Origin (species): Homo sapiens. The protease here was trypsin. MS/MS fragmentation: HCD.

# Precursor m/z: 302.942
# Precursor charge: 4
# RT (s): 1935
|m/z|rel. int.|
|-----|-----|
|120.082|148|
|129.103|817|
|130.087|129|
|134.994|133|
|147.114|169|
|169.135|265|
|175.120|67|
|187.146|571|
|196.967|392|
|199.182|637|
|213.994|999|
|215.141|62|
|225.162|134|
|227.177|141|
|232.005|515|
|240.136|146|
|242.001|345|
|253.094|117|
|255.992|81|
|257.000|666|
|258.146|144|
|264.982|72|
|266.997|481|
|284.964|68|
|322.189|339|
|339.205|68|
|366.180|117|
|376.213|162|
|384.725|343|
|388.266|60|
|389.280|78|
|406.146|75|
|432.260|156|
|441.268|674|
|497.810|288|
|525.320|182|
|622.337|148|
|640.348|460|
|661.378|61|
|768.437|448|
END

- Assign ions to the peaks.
  y1 +K = 147.114 | y4 +HLQ = 525.320 | y5 +D = 640.348 | y6 +K = 768.437 | y6++ = 384.725 | y7++ +I = 441.268 | y8++ +I = 497.810 | b2 +TI = 215.141 | y1-H2O = 129.103 | y1-NH3 = 130.087 | y2-NH3 = 258.146 | y5-H2O = 622.337 | y6-NH3++ = 376.213 | y7-H2O++ = 432.260 | a2 = 187.146 | internal-DHL = 366.180

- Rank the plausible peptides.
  {"TIIIKDHLQK": "confident, 99%"}

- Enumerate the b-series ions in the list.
  b2.

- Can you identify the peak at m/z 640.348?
  Ion: y5. m/z: 640.348. Corresponds to the last 5 residues (DHLQK), charge 1+.